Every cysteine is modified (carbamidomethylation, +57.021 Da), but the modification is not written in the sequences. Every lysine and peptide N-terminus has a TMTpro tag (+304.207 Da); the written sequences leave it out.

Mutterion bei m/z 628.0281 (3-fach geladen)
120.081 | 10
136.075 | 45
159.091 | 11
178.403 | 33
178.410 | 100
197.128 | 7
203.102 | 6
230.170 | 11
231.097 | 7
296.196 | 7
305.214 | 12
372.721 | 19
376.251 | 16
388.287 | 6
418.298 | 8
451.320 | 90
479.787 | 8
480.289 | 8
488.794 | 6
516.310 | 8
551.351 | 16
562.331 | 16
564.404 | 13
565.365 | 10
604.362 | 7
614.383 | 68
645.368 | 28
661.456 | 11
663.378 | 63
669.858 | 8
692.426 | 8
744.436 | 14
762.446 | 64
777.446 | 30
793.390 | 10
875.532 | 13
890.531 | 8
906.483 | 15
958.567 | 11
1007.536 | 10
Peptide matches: {"AWTVLTEYYK": 0.99}
Modifications: only the fixed ones
Calculated monoisotopic mass: 1881.0533 Da
Mass error: +4.9 ppm
Observed mass: 1881.062 Da
Matched peaks:
451.320	y1
614.383	y2
777.446	y3
906.483	y4
1007.536	y5
376.251	b1
562.331	b2
663.378	b3
762.446	b4
875.532	b5
645.368	b3-H2O
744.436	b4-H2O
958.567	b6-H2O
203.102	int(TE-CO)
231.097	int(TE)
136.075	immonium Y
159.091	immonium W
305.214	cleaved tag

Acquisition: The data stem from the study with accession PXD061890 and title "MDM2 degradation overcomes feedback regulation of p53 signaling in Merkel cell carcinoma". The sample is from Homo sapiens. Digestion enzyme: trypsin. The mass spectrometer used was Orbitrap Fusion Lumos, with HCD as the fragmentation method.